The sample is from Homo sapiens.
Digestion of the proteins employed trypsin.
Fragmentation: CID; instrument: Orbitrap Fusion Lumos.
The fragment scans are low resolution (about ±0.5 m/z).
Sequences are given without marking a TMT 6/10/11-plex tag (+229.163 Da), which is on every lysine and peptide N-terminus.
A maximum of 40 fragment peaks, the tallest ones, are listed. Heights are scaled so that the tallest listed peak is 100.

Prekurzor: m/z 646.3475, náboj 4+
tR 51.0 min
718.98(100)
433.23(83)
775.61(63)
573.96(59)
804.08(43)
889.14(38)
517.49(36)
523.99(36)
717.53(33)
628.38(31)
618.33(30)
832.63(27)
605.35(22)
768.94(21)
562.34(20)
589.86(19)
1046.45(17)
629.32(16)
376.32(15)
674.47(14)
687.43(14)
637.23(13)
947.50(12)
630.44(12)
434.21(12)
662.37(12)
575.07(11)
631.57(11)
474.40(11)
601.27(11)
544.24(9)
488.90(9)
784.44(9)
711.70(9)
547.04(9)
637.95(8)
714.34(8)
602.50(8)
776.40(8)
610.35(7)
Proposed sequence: FFPYYVYNIIGGLDEEGK
ID confidence: confident, 99%
Modified residues: only the fixed ones
Theoretical neutral mass: 2581.3510 Da
Precursor mass error: +3.8 ppm
Backbone bonds with an ion: 12 of 17
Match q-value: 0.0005
Fragment annotation:
376.32  y1
433.23  y2
434.21  y2 isotope
488.90  y7^2+
517.49  y8^2+
523.99  b6^2+ or b2
544.24  y3-18
562.34  y3
573.96  y9^2+
687.43  y11^2+
718.98  b9^2+
768.94  y12^2+
775.61  b10^2+
784.44  b4
804.08  b11^2+
832.63  b12^2+
889.14  b13^2+
947.50  b5
1046.45  b6